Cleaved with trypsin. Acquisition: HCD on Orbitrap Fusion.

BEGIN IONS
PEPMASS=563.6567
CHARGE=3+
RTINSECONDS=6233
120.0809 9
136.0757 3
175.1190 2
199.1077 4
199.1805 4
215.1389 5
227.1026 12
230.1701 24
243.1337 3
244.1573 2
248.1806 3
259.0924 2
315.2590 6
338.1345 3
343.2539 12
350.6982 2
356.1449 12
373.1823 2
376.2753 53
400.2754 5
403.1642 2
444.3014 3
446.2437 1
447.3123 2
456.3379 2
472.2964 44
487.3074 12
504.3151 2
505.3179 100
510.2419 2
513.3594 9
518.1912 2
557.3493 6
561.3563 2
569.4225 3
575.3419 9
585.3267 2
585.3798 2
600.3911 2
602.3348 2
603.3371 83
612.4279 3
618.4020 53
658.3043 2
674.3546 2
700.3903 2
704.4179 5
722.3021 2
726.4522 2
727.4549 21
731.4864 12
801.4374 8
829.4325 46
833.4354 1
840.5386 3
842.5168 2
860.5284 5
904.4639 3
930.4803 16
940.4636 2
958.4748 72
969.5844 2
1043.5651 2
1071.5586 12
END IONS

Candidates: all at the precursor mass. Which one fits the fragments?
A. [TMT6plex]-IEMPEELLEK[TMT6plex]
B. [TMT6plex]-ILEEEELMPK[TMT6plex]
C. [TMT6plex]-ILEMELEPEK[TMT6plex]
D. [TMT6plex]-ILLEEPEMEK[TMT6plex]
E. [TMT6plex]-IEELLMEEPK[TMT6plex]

A fits best.

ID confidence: 99%
What each peak is: y2 505.3179, b3 603.3371, b6 958.4748, y1 376.2753, y3 618.4020, b5 829.4325, b2 472.2964, tag ion 230.1701, a6 930.4803, y2-H2O 487.3074, int(PEE) 356.1449, b7 1071.5586, y4 731.4864, b1 343.2539, int(PE) 227.1026, a3 575.3419, a5 801.4374, a1 315.2590, int(EL-CO) 215.1389, y5 860.5284, int(PE-CO) 199.1077, int(EL) 243.1337, int(PEE-H2O) 338.1345, a2 444.3014, b4 700.3903, a7 1043.5651, b6-H2O 940.4636, y5-H2O 842.5168, int(EE) 259.0924, b3-H2O 585.3267, y3-H2O 600.3911, y2-H2O^2 244.1573